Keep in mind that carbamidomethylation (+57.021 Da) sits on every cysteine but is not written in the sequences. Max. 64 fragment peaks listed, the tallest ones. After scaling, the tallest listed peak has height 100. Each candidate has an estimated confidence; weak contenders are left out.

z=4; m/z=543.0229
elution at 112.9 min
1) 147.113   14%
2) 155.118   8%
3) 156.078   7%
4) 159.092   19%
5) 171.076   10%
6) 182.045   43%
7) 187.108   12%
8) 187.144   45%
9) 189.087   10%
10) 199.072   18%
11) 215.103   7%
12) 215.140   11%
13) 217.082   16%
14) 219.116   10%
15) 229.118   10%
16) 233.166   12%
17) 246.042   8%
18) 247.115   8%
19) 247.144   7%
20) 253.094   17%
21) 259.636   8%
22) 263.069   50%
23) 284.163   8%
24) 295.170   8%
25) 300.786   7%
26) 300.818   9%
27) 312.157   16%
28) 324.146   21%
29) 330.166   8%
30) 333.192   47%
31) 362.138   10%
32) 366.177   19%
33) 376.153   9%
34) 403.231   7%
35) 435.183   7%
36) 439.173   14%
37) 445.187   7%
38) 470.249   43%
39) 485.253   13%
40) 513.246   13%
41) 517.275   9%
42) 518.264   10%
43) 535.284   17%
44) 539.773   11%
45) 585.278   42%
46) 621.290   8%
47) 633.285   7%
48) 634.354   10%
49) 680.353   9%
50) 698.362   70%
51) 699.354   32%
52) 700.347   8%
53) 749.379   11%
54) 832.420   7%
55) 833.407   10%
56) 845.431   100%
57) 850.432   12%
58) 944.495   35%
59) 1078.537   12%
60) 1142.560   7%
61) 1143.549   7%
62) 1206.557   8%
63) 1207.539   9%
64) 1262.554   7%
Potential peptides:
1. KKYDVDTLDM[Oxidation]VFLDHWK | 0.99
PTMs: oxidation on M10 | Chemical formula: C100H149N23O29S | Mass error: +0.6 ppm | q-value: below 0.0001 | From protein: Catechol O-methyltransferase (Comt, P22734) | Protein positions: 171-187 | Measured neutral mass: 2168.062 Da | Residues the ladder does not order: K1-D4
Peak identities:
y6	845.431
y5	698.362
DM[Oxidation] internal	263.069
y2	333.192
TL-CO internal	187.144
y3	470.249
y4	585.278
y7	944.495
HW internal	324.146
LDH internal	366.177
imm(W)	159.092
DT-H2O internal	199.072
b4	535.284
DH internal	253.094
DTL-H2O internal	312.157
DT internal	217.082
y1	147.113
DHW internal	439.173
FLDH internal	513.246
b9	1078.537
b7	850.432
DV-CO internal	187.108
b9^2	539.773
TL internal	215.140
b6	749.379
b4-NH3	518.264
b5	634.354
LD internal	229.118
DM[Oxidation]V internal	362.138
b7-NH3	833.407
DT-CO internal	189.087
b4-H2O	517.275
LDM[Oxidation] internal	376.153
y5-H2O	680.353
b4-NH3^2	259.636
DTL internal	330.166
y9	1206.557
DV internal	215.103
VF internal	247.144
y9-CH4SO	1142.560
b7-H2O	832.420
b3-NH3	403.231

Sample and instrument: Source organism: Rattus norvegicus. Experimental condition: strain: Sprague-Dawley; material: liver; treatment: disulfiram; dose: 100 mg/kg body weight; medium: standard diet; time: 12 weeks. Digested with trypsin. Instrument used: Q Exactive. Fragmentation used: HCD.